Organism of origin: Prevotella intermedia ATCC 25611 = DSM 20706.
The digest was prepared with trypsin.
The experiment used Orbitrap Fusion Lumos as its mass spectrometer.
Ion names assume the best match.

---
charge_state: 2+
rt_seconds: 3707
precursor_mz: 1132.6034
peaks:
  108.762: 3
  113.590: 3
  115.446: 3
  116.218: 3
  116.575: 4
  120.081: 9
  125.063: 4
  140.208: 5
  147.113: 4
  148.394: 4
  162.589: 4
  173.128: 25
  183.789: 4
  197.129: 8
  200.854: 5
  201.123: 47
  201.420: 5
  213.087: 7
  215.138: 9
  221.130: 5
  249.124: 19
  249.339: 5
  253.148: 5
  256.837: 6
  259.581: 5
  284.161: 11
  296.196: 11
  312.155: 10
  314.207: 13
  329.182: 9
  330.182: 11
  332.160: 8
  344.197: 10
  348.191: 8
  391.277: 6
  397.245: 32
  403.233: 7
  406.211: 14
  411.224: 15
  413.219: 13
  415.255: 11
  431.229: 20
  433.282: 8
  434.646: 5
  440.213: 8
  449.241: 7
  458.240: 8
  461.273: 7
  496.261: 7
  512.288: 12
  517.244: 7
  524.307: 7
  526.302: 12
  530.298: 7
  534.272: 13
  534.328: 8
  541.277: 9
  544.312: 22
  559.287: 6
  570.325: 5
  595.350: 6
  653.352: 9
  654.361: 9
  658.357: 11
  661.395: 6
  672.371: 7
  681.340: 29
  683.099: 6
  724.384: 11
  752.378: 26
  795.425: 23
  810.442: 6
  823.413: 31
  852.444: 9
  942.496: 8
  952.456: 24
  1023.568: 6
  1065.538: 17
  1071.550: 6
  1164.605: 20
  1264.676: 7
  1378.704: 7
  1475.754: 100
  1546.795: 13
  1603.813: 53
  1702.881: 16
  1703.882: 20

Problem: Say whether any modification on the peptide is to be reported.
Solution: Yes, as follows: carbamidomethylation on C19.

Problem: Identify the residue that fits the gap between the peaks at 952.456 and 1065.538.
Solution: The match is leucine or isoleucine (L/I): gap 113.082, residue mass 113.084.

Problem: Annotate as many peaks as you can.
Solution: y(1) at 147.113, y(3) at 406.211, y(4) at 534.272, y(5) at 681.340, y(6) at 752.378, y(7) at 823.413, y(8) at 952.456, y(9) at 1065.538, y(10) at 1164.605, y(12) at 1378.704, y(13) at 1475.754, y(14) at 1546.795, y(15) at 1603.813, y(16) at 1702.881, b(2) at 201.123, b(3) at 314.207, b(4) at 415.255, b(6) at 661.395, y(4)-NH3 at 517.244, b(3)-H2O at 296.196, b(4)-H2O at 397.245, b(5)-H2O at 544.312, a(2) at 173.128, IT-H2O internal at 197.129, PD internal at 213.087, IT internal at 215.138, TF-CO internal at 221.130, TF internal at 249.124, PDV internal at 312.155, TFV-H2O internal at 330.182, TFV internal at 348.191, PDVV internal at 411.224, VITF internal at 461.273, PDVVL internal at 524.307, PDVVLE internal at 653.352, imm F at 120.081, y(16) iso1 at 1703.882

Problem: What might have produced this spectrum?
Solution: TVITFVGAPDVVLEAAFQC[+57.0215]VK
Reliability: 0.99

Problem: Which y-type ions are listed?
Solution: y1, y3, y4, y5, y6, y7, y8, y9, y10, y12, y13, y14, y15 and y16.

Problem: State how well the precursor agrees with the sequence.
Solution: The computed m/z is 1132.6034; the error is therefore 0.0 ppm.

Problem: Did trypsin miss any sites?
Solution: The peptide contains none.

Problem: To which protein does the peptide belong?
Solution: Formimidoyltransferase-cyclodeaminase (PI172_0874, A0AAD1F717), residues 60 to 80 (not unique: other genes encoding it, 2).